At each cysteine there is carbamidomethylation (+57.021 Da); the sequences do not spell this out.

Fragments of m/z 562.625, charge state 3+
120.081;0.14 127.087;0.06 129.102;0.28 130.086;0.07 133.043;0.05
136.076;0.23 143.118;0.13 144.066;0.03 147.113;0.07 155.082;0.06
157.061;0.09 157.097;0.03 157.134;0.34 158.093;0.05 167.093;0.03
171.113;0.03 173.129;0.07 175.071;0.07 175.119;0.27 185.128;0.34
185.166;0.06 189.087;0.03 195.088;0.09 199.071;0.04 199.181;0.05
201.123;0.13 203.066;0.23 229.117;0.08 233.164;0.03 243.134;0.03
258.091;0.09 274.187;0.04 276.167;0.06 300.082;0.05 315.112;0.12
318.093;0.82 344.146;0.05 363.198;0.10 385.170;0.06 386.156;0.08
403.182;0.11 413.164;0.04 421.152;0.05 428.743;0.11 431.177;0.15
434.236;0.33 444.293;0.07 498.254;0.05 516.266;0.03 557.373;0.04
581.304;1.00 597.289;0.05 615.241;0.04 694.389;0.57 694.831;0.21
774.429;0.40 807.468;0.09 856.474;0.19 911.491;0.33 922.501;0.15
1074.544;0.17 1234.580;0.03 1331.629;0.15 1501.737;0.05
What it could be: {"IAIGPCYHGCLGIVR": "very high"}
Intensity explained: 33%
Bond coverage: 11 of 14
Fragment annotation: imm(C(cam)) 133.043, imm(Y) 136.076, a2 157.134, y1-NH3 158.093, y1 175.119, b2 185.128, y2 274.187, int(GPC) 315.112, int(PCY) 421.152, y4 444.293, y5 557.373, y12++ 694.831, y7 774.429, y8 911.491, y9 1074.544, y10 1234.580, y11 1331.629, y13 1501.737

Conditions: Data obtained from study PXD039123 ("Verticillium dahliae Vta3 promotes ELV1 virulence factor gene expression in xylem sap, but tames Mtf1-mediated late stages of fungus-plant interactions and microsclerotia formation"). organism=Verticillium dahliae JR2. Sample conditions: strain: JR2; material: mycelium; medium: potato dextrose medium; time: 5 days growth; extract: GFP-Trap pull-down eluate. The digesting enzyme was trypsin. Source instrument: Q Exactive HF. Charge deconvolution was applied to those fragments whose charge was readable.